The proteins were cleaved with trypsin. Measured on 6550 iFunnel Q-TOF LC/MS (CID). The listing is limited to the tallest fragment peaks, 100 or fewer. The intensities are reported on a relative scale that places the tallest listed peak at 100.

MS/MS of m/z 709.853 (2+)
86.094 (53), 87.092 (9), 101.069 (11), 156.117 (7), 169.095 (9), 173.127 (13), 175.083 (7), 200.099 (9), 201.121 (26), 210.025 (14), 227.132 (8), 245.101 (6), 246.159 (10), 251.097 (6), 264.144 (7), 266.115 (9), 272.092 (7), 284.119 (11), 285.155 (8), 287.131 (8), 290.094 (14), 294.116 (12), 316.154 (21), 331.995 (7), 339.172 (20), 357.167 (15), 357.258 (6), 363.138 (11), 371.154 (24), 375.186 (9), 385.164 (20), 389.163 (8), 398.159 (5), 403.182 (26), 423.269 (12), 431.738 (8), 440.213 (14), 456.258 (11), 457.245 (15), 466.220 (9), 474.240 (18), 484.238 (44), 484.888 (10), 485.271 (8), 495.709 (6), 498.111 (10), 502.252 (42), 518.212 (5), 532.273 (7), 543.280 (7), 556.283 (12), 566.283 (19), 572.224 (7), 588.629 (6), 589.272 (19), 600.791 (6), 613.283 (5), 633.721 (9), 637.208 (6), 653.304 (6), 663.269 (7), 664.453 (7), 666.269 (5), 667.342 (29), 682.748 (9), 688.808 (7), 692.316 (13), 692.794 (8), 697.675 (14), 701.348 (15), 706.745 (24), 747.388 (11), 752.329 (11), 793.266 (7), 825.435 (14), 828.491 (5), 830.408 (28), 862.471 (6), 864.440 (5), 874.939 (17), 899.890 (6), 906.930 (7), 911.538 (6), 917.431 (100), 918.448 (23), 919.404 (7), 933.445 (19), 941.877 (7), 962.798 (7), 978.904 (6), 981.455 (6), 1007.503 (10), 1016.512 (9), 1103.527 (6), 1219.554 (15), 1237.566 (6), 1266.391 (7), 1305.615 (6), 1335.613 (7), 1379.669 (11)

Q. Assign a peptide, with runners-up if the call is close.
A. LSDSVSYTDIYR
How sure: 0.90
Alternative assignments: n/a

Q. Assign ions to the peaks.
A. imm L/I at 86.094; a2 at 173.127; b2 at 201.121; b3 at 316.154; a4 at 375.186; b4 at 403.182; b5-H2O at 484.238; b5 at 502.252; y4 at 566.283; b6 at 589.272; y10-H2O++ at 600.791; y11++ at 653.304; y5 at 667.342; y6 at 830.408; y7 at 917.431; y8 at 1016.512; y9 at 1103.527; y11 at 1305.615

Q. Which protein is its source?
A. 7,8-dihydroneopterin aldolase (L484_005524, W9QPY2, Morus notabilis), residues 55 to 66.

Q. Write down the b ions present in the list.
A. b2, b3, b4, b5 and b6.